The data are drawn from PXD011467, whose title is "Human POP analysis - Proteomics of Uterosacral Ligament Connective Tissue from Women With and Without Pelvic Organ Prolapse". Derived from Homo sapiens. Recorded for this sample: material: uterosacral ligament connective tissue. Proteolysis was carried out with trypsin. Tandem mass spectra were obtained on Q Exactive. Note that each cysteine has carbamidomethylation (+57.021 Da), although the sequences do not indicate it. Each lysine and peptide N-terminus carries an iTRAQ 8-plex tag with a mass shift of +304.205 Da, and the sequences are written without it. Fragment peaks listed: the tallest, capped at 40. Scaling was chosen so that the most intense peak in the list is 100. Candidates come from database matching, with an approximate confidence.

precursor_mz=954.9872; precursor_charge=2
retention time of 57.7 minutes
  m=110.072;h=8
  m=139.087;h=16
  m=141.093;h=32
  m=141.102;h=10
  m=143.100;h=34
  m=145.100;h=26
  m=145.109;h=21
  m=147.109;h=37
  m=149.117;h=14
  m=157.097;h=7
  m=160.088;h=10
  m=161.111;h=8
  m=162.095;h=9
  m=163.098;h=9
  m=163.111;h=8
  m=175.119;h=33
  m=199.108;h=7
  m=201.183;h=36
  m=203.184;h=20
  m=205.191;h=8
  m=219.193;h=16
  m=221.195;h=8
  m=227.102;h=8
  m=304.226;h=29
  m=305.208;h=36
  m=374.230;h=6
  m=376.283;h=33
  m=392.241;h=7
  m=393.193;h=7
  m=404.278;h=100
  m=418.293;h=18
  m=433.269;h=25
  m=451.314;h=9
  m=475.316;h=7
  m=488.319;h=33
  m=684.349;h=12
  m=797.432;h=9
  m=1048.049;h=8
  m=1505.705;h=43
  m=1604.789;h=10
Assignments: y1 +R 175.119, y4 +TVI 488.319, y13 1505.705, b1 +V 404.278, b5-H2O 797.432, a1 376.283
Potential peptides: {"VPEANSSWMDTVIR": "weak, 60%"}